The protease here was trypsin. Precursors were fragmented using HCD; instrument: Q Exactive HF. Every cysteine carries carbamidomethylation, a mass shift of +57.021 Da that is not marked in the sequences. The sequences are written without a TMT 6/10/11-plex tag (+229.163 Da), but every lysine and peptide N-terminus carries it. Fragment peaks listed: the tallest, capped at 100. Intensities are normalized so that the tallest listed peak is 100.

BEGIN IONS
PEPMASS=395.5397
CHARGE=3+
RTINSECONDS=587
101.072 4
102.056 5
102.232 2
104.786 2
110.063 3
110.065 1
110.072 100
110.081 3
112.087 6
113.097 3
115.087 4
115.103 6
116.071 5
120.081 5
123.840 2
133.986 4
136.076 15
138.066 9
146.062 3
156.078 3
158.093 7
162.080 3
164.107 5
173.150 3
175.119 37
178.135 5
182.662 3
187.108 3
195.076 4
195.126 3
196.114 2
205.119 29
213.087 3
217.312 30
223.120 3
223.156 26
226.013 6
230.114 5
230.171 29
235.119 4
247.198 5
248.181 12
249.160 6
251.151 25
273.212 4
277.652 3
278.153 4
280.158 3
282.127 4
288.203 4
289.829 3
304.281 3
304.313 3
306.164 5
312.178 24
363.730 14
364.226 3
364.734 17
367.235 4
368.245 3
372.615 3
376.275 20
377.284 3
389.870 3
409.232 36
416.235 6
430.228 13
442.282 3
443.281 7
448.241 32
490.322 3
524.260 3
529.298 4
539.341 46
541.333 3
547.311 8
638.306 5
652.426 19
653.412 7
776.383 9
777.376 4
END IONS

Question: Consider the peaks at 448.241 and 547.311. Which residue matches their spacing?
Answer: Here the gap is 99.070, a match for valine (V) with its residue mass of 99.068.

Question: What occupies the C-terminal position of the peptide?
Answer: R (arginine).

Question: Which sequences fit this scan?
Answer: W[Dioxidation]VNDPHR
Confidence: 90%

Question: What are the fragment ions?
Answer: 110.072 is H immonium, 112.087 is R-NH3 immonium, 158.093 is y1-NH3, 175.119 is y1, 205.119 is y3 2+, 230.171 is tag ion, 312.178 is y2, 389.870 is p-NH3 3+, 409.232 is y3, 448.241 is b1, 524.260 is y4, 529.298 is b2-H2O, 547.311 is b2, 638.306 is y5, 776.383 is b4